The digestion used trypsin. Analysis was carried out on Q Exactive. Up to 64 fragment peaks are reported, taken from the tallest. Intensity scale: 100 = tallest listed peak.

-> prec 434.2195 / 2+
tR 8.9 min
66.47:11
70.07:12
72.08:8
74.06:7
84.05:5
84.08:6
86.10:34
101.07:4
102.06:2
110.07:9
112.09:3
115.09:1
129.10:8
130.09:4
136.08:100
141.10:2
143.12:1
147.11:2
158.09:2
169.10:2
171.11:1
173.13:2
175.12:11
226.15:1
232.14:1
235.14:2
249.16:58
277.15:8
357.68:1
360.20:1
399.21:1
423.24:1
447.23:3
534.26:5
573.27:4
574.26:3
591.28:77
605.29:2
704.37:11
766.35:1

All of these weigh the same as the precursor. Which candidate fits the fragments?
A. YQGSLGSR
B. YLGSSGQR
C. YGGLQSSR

B fits best.

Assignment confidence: very high
Labelled peaks: {"175.12": "y1", "360.20": "y3", "447.23": "y4", "534.26": "y5", "591.28": "y6", "704.37": "y7", "277.15": "b2", "158.09": "y1-NH3", "573.27": "y6-H2O", "249.16": "a2", "143.12": "internal LG-CO", "171.11": "internal LG", "84.05": "immonium Q-NH3", "86.10": "immonium L/I", "101.07": "immonium Q", "112.09": "immonium R-NH3", "136.08": "immonium Y"}